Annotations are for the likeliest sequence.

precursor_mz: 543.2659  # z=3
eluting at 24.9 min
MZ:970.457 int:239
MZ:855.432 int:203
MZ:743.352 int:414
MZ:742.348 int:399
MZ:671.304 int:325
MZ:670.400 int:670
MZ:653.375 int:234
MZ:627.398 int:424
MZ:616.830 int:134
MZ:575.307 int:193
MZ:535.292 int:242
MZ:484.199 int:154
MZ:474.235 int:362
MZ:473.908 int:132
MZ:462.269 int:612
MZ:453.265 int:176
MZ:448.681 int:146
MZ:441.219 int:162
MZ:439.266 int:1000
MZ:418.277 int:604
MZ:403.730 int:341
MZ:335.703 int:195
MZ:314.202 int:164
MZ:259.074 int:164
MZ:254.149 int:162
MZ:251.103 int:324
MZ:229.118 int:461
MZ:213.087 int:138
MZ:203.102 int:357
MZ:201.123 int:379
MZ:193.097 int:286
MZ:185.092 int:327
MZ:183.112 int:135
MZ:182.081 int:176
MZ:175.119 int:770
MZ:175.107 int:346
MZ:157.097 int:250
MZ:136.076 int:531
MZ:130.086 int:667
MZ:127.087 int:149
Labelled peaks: {"175.119": "y1 +R", "670.400": "y5", "335.703": "y5^2+", "575.307": "y9^2+", "203.102": "b2 +TT", "653.375": "y5-NH3", "185.092": "b2-H2O", "175.107": "a2"}
Putative peptide: TTEM(+15.99)VENHPNLK(+43.01)R (40%)

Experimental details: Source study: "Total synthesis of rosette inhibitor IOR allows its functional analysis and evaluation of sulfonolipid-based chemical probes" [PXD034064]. The protease here was trypsin.